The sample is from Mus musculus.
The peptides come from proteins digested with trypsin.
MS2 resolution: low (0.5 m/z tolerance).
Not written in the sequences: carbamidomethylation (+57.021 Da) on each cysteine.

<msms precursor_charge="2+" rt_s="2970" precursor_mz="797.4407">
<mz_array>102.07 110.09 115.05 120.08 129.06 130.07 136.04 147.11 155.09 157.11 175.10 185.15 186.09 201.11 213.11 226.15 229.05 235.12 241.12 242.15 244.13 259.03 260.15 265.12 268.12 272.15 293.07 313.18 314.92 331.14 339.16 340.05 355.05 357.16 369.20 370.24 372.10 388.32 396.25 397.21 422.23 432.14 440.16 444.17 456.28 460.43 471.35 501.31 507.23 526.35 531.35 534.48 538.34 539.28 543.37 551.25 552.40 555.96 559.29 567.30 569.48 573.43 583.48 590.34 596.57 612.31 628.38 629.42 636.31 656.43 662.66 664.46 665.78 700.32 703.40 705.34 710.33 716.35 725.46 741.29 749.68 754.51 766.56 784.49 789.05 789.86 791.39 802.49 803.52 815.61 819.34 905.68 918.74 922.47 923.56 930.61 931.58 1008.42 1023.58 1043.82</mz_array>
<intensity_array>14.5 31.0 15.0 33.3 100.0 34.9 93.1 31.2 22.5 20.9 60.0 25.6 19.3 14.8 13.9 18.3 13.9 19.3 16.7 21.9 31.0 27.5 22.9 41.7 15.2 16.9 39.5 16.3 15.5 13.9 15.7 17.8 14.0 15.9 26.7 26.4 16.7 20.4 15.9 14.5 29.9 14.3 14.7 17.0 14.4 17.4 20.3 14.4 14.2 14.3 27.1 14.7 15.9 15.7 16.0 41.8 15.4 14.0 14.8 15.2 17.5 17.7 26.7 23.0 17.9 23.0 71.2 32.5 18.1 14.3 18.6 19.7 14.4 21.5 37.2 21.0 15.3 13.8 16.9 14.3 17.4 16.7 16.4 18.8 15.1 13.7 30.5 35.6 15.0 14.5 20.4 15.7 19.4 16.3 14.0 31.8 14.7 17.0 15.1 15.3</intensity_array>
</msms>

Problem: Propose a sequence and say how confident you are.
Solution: YEEEIKVLSDKLK (prob. 99%)

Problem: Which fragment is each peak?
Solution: 129.06 is y1-H2O, 551.25 is b4, 265.12 is a2, 293.07 is b2, 703.40 is y6, 802.49 is y7, 930.61 is y8, 147.11 is y1, 422.23 is b3, 590.34 is y5, 260.15 is y2, 242.15 is y2-H2O, 388.32 is y3, 784.49 is y7-H2O, 636.31 is a5, 552.40 is b4 13C, 1043.82 is y9, 803.52 is y7 13C, 931.58 is y8 13C